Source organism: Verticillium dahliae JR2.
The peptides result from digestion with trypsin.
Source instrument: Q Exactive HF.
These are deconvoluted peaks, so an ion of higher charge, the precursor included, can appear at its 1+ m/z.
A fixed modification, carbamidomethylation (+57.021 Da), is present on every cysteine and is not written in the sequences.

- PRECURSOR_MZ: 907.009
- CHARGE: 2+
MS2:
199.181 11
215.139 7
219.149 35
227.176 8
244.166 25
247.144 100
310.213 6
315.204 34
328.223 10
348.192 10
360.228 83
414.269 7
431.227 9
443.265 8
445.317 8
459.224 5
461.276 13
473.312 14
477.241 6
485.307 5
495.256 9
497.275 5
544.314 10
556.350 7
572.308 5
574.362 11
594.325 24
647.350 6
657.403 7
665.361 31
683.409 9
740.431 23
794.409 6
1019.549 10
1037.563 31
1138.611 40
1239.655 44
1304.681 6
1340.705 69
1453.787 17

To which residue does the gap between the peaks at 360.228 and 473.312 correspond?
Gap: 113.084 | Match: leucine or isoleucine (L/I) | Residue mass: 113.084

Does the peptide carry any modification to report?
No modifications to list.

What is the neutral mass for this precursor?
1812.003 Da, obtained as 2 × (m/z − 1.00728).

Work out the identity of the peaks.
244.17 y2, 315.20 y3, 414.27 y4, 485.31 y5, 683.41 y7, 740.43 y8, 1037.56 y11, 1138.61 y12, 1239.66 y13, 1340.71 y14, 1453.79 y15, 247.14 b2, 360.23 b3, 473.31 b4, 574.36 b5, 1019.55 y11-H2O, 556.35 b5-H2O, 657.40 b6-H2O, 219.15 a2, 445.32 a4, 199.18 int(II-CO), 215.14 int(IT), 227.18 int(II), 310.21 int(IIT-H2O), 328.22 int(IIT), 495.26 int(PAGPTA)

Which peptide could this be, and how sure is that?
FVIITTTEPAGPTAVAPK (firm, 99%)

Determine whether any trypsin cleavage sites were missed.
No missed cleavages.

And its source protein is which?
Eukaryotic translation initiation factor 3 subunit B (PRT1, A0A2J8DTU9), residues 478 to 495.

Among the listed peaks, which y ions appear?
y2, y3, y4, y5, y7, y8, y11, y12, y13, y14 and y15.

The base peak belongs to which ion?
Ion: b2. m/z: 247.144. Corresponds to the first 2 residues (FV), charge 1+.